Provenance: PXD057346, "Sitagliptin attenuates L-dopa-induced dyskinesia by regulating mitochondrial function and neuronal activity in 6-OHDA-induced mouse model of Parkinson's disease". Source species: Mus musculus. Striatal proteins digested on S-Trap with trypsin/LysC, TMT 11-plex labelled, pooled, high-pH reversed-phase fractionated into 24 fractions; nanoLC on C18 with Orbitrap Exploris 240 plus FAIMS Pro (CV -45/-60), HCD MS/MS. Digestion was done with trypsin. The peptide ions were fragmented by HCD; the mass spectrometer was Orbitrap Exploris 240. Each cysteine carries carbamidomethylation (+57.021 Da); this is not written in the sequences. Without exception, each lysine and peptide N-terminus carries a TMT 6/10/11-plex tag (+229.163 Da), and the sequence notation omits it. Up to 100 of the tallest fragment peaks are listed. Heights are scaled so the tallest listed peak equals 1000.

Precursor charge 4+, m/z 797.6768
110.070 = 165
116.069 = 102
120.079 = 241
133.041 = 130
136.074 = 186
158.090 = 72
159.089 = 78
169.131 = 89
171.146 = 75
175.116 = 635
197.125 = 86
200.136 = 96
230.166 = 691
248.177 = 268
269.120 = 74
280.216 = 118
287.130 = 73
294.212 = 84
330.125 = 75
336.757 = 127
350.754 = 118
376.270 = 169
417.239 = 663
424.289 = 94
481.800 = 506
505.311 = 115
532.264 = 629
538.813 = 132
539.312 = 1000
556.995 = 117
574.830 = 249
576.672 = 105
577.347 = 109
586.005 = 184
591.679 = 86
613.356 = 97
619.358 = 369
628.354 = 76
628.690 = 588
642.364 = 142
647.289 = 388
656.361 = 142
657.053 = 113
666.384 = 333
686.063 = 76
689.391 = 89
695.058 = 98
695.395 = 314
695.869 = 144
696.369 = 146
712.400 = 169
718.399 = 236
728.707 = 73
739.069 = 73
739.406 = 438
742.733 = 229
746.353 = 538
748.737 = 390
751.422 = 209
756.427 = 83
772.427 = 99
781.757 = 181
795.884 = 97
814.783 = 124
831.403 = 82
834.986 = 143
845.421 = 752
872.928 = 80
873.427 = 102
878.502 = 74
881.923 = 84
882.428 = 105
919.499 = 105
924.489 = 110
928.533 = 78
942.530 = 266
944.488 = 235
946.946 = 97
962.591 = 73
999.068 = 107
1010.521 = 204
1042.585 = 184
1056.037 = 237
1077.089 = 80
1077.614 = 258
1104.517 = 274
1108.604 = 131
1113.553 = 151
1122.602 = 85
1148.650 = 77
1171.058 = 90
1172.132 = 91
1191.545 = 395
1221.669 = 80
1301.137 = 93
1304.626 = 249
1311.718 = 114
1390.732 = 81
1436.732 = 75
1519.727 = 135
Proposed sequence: KIFDDAYKSQLSCVVVDDIER
Estimated probability: 0.99
Calculated monoisotopic mass: 3186.7203 Da; Matched intensity: 67%; Bond coverage: 19 of 20; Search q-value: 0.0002; Order not fixed by the main ion series: I19-E20
Peak identities: 120.08 imm. F, 133.04 imm. C(cam), 136.07 imm. Y, 158.09 y1-NH3, 175.12 y1, 230.17 cleaved tag, 287.13 y2-NH3, 294.21 b1²⁺, 330.13 internal VDD, 350.75 b2²⁺, 417.24 y3, 424.29 b3²⁺, 481.80 b4²⁺, 532.26 y4, 539.31 b5²⁺, 557.00 b8³⁺, 574.83 b6²⁺, 586.01 b9³⁺, 628.69 b10³⁺, 647.29 y5, 656.36 b7²⁺, 666.38 b11³⁺, 695.40 b12³⁺, 746.35 y6, 748.74 b13³⁺, 781.76 b14³⁺, 814.78 b15³⁺, 834.99 b8²⁺, 845.42 y7, 878.50 b9²⁺, 924.49 b18³⁺, 942.53 b10²⁺, 944.49 y8, 962.59 b4, 999.07 b11²⁺, 1042.59 b12²⁺, 1056.04 y16²⁺, 1077.61 b5, 1104.52 y9, 1113.55 y17²⁺, 1122.60 b13²⁺, 1148.65 b6, 1171.06 y18²⁺, 1172.13 b14²⁺, 1191.55 y10, 1221.67 b15²⁺, 1301.14 y20²⁺, 1304.63 y11, 1311.72 b7, 1519.73 y13